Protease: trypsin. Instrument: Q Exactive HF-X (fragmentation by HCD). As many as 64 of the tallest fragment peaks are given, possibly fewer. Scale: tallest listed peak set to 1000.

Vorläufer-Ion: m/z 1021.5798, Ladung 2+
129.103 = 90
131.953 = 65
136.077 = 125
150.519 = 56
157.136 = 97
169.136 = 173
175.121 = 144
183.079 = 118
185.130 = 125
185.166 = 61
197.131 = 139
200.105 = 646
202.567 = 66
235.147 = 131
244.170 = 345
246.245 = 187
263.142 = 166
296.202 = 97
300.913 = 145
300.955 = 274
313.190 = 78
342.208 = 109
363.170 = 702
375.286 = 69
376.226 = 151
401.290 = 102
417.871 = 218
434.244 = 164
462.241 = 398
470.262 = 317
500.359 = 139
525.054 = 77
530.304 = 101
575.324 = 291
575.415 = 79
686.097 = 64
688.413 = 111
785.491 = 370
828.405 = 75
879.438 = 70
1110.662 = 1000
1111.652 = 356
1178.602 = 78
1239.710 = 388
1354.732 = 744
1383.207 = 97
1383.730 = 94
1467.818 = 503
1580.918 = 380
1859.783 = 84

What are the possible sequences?
  AQYVLLDEPLDGLDVLIR (0.99)

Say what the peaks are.
imm Y at 136.077, y1 at 175.121, b2-NH3 at 183.079, b2 at 200.105, int(YV-CO) at 235.147, int(YV) at 263.142, int(LLD) at 342.208, b3 at 363.170, int(YVL) at 376.226, y3 at 401.290, a4 at 434.244, b4 at 462.241, y4 at 500.359, b5 at 575.324, b6 at 688.413, y7 at 785.491, y10 at 1110.662, y11 at 1239.710, y12 at 1354.732, y13 at 1467.818, y14 at 1580.918

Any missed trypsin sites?
The peptide contains none.